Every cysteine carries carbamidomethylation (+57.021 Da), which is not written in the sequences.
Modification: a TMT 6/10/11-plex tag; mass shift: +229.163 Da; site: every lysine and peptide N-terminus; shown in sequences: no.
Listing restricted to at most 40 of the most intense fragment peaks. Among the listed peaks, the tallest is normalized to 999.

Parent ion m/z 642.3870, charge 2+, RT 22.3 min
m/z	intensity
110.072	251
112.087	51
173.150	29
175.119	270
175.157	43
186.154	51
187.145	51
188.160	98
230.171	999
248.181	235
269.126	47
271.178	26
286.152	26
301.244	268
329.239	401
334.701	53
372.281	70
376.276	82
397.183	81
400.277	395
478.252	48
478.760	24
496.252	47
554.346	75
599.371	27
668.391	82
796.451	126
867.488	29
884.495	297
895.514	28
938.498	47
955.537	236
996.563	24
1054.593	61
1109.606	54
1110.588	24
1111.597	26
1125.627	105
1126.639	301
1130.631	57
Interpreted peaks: y1 +R = 175.119, y8 = 884.495, y9 +A = 955.537, b1 +V = 329.239, b2 +A = 400.277, b4 +PG = 554.346, b5 +N = 668.391, b6 +Q = 796.451, b7 +V = 895.514, b8 +T = 996.563, y2-NH3 = 271.178, y9-NH3 = 938.498, a1 = 301.244, a2 = 372.281, internal PGN = 269.126, internal PGNQ = 397.183, internal PGNQV = 496.252, R-NH3 immonium = 112.087, tag ion = 230.171
ID: VAPGNQVTLR
Assignment confidence: very strong, 99%
Mods: only the fixed ones; Explained intensity: 68%; Bond coverage: 8 of 9; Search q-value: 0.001; Peptide ends: one end was not made by the enzyme; Order taken from the database: P3-G4

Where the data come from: Sample origin: Homo sapiens. Conditions of this sample: run type: fraction series; material: synovial tissue; mixed groups: rheumatoid arthritis pools and osteoarthritis pools; extract: high pH reversed-phase peptide fraction. Peptides were produced with trypsin as the protease. Mass spectrometer: Q Exactive. Fragmentation method: HCD.